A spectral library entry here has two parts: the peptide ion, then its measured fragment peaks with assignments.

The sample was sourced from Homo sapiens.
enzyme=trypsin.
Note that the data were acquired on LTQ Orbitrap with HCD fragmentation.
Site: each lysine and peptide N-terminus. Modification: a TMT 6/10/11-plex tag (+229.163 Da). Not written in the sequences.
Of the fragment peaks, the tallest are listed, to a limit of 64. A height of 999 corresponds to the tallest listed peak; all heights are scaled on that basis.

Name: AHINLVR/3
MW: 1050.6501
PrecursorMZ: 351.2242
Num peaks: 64
110.071 999 H immonium
110.076 44
112.087 54 R-NH3 immonium
115.087 310
116.071 78
120.081 208
142.098 44
156.114 25
158.092 140 y1-NH3+
170.121 54
171.277 35
171.326 30
173.150 43
175.119 440 y1+
175.157 39
183.113 49
185.165 68
188.159 46
198.124 41
200.140 135 internal IN-CO
205.137 36
205.639 625
219.636 122 b2++
228.135 212 internal IN
230.170 739 intact tag
238.650 35
240.629 28
241.083 69
247.197 53
248.181 314
250.233 26
257.162 107 y2-NH3+
273.212 258 a1+
274.188 77 y2+
280.221 59
292.164 38
294.218 33
301.208 735 b1+
303.222 25
304.658 42
315.739 156
333.200 37 b4++
337.245 30
339.234 85
343.254 27
344.211 35
345.197 48
367.229 386
376.276 70
387.273 119 y3+
390.255 80
410.271 238 a2+
414.290 37
438.267 444 b2+
460.299 30
476.295 80
484.288 101 y4-NH3+
496.908 25
501.315 301 y4+
504.288 134
512.283 84
570.284 31
614.399 73 y5+
622.376 35
Estimated probability: 0.99

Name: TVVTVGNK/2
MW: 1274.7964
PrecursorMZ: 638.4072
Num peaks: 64
110.071 151
112.087 32
116.071 29
120.081 46
136.076 336
156.077 28
157.098 38
171.113 28
172.109 33
173.150 51
175.119 111
175.156 91
185.092 34
186.153 38
188.159 108
199.108 33
201.124 31
217.082 32
227.426 29
230.170 999 intact tag
230.185 33
244.165 38
245.077 67
248.181 188
273.213 41
287.193 36
303.223 69 a1+
331.218 214 b1+
342.715 29
343.255 44
344.182 30
365.759 33
376.276 263 y1+
402.291 59 a2+
412.276 36 b2-H2O+
430.285 249 b2+
447.313 41
473.328 159
487.796 32
490.318 46 y2+
515.352 35
529.356 133 b3+
542.350 47
546.296 36
547.341 175 y3+
613.387 90
630.403 124 b4+
646.412 94 y4+
671.431 37
684.422 48
711.461 37 b5-H2O+
729.397 55
729.470 54 b5+
747.457 118 y5+
761.369 58
779.380 35
846.525 77 y6+
900.532 29 b7+
919.423 48
945.594 51 y7+
1117.680 55
1118.685 92
1119.552 42
1120.683 61
Estimated probability: 0.99

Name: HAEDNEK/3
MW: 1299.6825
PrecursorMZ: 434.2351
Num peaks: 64
110.071 68 H immonium
136.039 37
155.081 26
157.126 56
170.111 18
170.121 411
173.092 50 internal AE-CO
173.149 75
175.119 21
175.156 89
181.061 36
184.118 396 b1++
185.056 31
186.153 18
188.160 41
198.644 24
199.071 34
201.087 51 internal AE
205.639 74
213.051 19
219.637 122 b2++
227.067 30
228.643 39
229.167 36
230.170 800 intact tag
244.158 30 y2-H2O++
248.180 43
270.161 145
278.077 18
284.158 123 b3++
292.174 18
313.244 71
330.271 22
331.255 25
332.667 69 b4-H2O++
339.234 243 a1+
341.671 143 b4++
366.224 20
367.181 21
367.199 19
367.229 999 b1+
376.181 19
376.245 21
376.276 555 y1+
386.260 40
390.180 67 b5-NH3++
410.272 64 a2+
438.266 354 b2+
487.307 158 y2-H2O+
505.318 212 y2+
515.303 41
539.314 35 a3+
567.309 91 b3+
602.335 56 y3-NH3+
619.361 85 y3+
630.328 21
682.335 128 b4+
717.363 57 y4-NH3+
734.388 41 y4+
745.360 25
779.353 20 b5-NH3+
796.378 25 b5+
828.394 29
846.404 29 y5-NH3+
Estimated probability: 0.99

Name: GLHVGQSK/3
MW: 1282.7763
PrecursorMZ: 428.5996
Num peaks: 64
110.071 999 H immonium
110.075 13
116.071 12
136.076 13
141.102 17
157.097 13 internal VG
158.092 14 internal GQ-CO
169.061 14
169.097 11
173.149 12
175.119 22
175.156 14
176.160 15
186.087 11 internal GQ
186.153 10
188.160 21
209.140 13 internal HV-CO
229.167 11
230.170 316 intact tag
232.158 18 y2++
237.134 12 internal HV
247.177 12
248.181 175
254.672 15
255.174 277
259.197 11 a1+
263.153 11
266.693 13
268.670 18
269.171 238 b3++
273.212 12
287.193 155 b1+
301.209 21
304.219 16
304.708 14
307.672 12
315.259 15
329.238 15
343.254 16
347.217 15 b5++
355.730 11
358.229 26
372.251 11
372.281 242 a2+
376.276 139 y1+
399.273 22
400.276 715 b2+
400.302 13
416.235 88
462.304 11
463.308 221 y2+
481.804 13
509.340 187 a3+
536.332 12
537.335 304 b3+
553.294 15
574.341 51 y3-NH3+
591.367 68 y3+
613.354 17
631.363 68 y4-NH3+
636.405 12 b4+
648.388 280 y4+
693.426 17 b5+
747.459 33 y5+
Estimated probability: 0.99

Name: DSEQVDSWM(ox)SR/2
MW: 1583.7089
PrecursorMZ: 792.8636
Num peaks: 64
112.087 82 R-NH3 immonium
115.087 32
116.071 45
158.092 120 y1-NH3+
159.092 337 W immonium
159.100 30
175.119 314 y1+
188.160 56
226.130 32
230.170 267 intact tag
245.125 156 y2-NH3+
246.132 60
247.197 29
248.181 83
262.152 141 y2+
270.120 59
273.213 98
274.119 30 internal SW
288.131 72
303.154 61
328.162 108
345.169 28
345.197 279 b1+
371.136 28
404.234 74 a2+
432.229 105 b2+
488.225 133
505.253 28
531.267 53 y4-CH4SO+
533.277 116 a3+
561.272 225 b3+
578.300 41
618.300 689 y5-CH4SO+
661.336 95 a4+
682.295 89 y5+
689.331 414 b4+
733.325 62 y6-CH4SO+
751.858 92
760.411 116
760.863 999 parent-CH4SO++
785.350 59
788.398 200 b5+
831.441 46
832.400 44 y7-CH4SO+
875.433 34 a6+
885.415 30 b6-H2O+
903.426 621 b6+
960.454 116 y8-CH4SO+
962.462 54 a7+
972.442 101 b7-H2O+
989.456 27
990.457 250 b7+
1089.502 28 y9-CH4SO+
1130.526 44
1148.544 186 a8+
1158.526 42 b8-H2O+
1176.530 251 b8+
1259.581 34 b9-CH4SO+
1291.552 59
1345.582 49
1346.582 57
1348.579 39
1362.594 118
1363.594 284
Estimated probability: 0.99